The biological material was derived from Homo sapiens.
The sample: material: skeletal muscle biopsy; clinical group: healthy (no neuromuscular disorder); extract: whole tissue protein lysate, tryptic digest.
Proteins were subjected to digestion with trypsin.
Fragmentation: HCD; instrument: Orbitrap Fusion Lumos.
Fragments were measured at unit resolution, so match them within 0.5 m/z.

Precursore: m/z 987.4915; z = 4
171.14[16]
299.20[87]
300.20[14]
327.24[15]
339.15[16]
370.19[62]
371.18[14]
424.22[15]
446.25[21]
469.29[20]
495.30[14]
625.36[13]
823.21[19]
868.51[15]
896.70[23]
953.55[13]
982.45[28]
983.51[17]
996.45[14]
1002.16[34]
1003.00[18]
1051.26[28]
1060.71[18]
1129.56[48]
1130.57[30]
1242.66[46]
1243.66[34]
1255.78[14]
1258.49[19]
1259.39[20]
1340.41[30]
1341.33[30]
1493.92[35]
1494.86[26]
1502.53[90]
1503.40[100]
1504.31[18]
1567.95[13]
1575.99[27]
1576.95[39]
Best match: GLQAVGVGIFPNLGLVNHDCWPNCTVIFNNGNHEAVK
Assignment confidence: 90%
Mods: none | Formula: C176H268N50O50S2 | Theoretical neutral mass: 3945.9407 Da | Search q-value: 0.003 | Order not fixed by the main ion series: G1-L2, G6-V7, G8-I9, P11-L13, G14-V26, N30-H33, E34-K37
Assignments: {"446.25": "y4", "868.51": "y8", "982.45": "y9", "1129.56": "y10", "1242.66": "y11", "1341.33": "y24^2", "1503.40": "y27^2", "1576.95": "y28^2", "171.14": "b2", "299.20": "b3", "370.19": "b4", "469.29": "b5", "625.36": "b7", "1567.95": "y28-H2O^2", "371.18": "b4 13C", "983.51": "y9 13C", "1130.57": "y10 13C", "1243.66": "y11 13C"}